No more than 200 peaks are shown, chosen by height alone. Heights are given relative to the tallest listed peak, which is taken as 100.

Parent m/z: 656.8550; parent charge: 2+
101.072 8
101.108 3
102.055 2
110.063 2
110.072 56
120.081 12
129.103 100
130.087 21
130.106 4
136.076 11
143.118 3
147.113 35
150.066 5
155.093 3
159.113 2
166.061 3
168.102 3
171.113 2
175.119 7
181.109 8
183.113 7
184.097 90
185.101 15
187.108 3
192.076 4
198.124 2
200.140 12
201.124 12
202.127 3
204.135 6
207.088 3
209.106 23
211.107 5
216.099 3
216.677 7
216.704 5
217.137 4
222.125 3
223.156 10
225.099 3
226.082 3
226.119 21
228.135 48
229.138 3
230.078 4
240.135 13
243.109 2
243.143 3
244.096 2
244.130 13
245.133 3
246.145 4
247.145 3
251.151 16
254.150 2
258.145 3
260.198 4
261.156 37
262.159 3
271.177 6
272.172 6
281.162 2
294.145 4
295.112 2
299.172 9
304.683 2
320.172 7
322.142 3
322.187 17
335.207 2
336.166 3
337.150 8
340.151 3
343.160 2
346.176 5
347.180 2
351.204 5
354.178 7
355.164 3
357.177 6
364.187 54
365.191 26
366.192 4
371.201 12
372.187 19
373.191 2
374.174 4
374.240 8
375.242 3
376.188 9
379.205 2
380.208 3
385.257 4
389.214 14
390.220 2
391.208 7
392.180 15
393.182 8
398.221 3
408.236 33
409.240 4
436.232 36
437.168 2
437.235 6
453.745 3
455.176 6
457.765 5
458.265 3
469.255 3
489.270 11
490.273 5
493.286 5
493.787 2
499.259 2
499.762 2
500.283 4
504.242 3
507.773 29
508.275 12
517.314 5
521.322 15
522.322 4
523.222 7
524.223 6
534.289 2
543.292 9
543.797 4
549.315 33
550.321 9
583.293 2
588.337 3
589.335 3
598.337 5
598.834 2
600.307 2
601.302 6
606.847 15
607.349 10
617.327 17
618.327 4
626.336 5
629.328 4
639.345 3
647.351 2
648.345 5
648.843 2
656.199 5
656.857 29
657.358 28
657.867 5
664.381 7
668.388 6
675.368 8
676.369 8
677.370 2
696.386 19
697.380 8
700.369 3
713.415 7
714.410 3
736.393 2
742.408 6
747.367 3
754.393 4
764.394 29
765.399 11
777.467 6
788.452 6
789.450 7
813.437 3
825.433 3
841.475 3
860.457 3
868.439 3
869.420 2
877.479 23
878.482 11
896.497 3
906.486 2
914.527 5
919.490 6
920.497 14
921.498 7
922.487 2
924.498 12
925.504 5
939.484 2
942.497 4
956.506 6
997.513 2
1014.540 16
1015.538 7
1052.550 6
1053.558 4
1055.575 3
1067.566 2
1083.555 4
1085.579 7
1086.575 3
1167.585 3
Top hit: GGIAHLFK(succ)QNK
Assignment confidence: very likely, 90%
Modifications: succinylation on K8
Elemental formula: C59H93N17O17
Matched intensity: 52%
Bond coverage: 8 of 10
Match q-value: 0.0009
Protein match: Dihydrolipoyl dehydrogenase, mitochondrial (Dld, O08749)
Location: 136-146
Order not fixed by the main ion series: G1-I3
Annotated peaks:
y1-H2O	129.103
immonium H	110.072
b3	228.135
y2	261.156
b5	436.232
y1	147.113
a5	408.236
b6	549.315
y5	764.394
y7++	507.773
precursor++	656.857
precursor++ 13C	657.358
y6	877.479
y1-NH3	130.087
b7	696.386
y3-NH3	372.187
y4	617.327
int IAH	322.187
y7	1014.540
a6	521.322
y3	389.214
y2-NH3	244.130
y7++ 13C	508.275
immonium F	120.081
b8	924.498
a3	200.140
y5 13C	765.399
int LFK(succ)	489.270
y6 13C	878.482
b6 13C	550.321
y8++	543.292
b4	299.172
immonium Q	101.072
y7 13C	1015.538
y8	1085.579
a4	271.177
b5 13C	437.235
a7	668.388
b9	1052.550
precursor-NH3++	648.345
int LFK(succ) 13C	490.273
b8 13C	925.504
y8++ 13C	543.797
a5 13C	409.240
y1-H2O 13C	130.106
y4 13C	618.327
b9 13C	1053.558
a6 13C	522.322
b3 13C	229.138
y6-NH3	860.457
y8 13C	1086.575
b8-H2O++	453.745
y2 13C	262.159
int AHLF	469.255
a8	896.497
int FK(succ)Q	504.242
y5-NH3	747.367
int HLF	398.221
y2-NH3 13C	245.133
immonium K	101.108
b8-H2O	906.486
y3-NH3 13C	373.191
precursor-NH3++ 13C	648.843
y7-NH3	997.513
y3 13C	390.220
y7-NH3++	499.259
y7-NH3++ 13C	499.762
b4-H2O	281.162

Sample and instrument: The biological source of the sample is Mus musculus. Experimental condition: strain: C57BL/6; material: brain tissue; treatment: sham (saline injection); time: 3 days after surgery; extract: succinyllysine-enriched peptides. Peptides were produced with trypsin as the protease. The mass spectrometer used was Q Exactive HF, with HCD as the fragmentation method.